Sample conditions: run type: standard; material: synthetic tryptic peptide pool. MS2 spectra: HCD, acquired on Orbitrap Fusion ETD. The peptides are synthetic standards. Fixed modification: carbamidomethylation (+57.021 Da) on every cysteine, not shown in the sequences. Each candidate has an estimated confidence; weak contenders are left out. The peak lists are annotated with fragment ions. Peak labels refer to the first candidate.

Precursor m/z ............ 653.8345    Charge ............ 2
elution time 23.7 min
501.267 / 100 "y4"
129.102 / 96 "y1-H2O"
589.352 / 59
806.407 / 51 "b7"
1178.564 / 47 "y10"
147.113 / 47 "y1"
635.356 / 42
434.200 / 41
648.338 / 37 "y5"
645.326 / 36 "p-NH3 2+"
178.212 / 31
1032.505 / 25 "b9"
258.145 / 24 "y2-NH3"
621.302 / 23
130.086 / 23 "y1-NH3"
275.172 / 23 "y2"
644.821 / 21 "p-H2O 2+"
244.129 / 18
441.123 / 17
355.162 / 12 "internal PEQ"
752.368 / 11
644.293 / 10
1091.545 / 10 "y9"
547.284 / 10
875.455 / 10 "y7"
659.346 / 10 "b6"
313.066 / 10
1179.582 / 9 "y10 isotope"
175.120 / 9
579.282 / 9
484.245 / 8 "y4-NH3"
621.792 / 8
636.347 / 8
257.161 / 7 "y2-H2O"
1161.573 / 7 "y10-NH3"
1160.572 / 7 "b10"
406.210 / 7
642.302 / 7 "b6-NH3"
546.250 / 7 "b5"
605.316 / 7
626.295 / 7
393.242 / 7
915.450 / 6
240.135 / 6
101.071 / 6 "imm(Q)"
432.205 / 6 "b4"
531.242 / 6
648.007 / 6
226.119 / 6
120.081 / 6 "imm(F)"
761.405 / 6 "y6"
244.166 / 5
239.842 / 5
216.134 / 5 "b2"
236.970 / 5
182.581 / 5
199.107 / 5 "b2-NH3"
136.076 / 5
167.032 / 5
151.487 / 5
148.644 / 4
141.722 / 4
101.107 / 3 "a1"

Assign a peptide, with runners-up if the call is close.
KSTDNLFPEQK
Estimated confidence: 99%

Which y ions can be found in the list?
y1, y2, y4, y5, y6, y7, y9 and y10.

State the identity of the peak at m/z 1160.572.
The peak at m/z 1160.572 comes from b10, that is, the first 10 residues (KSTDNLFPEQ), charge 1+.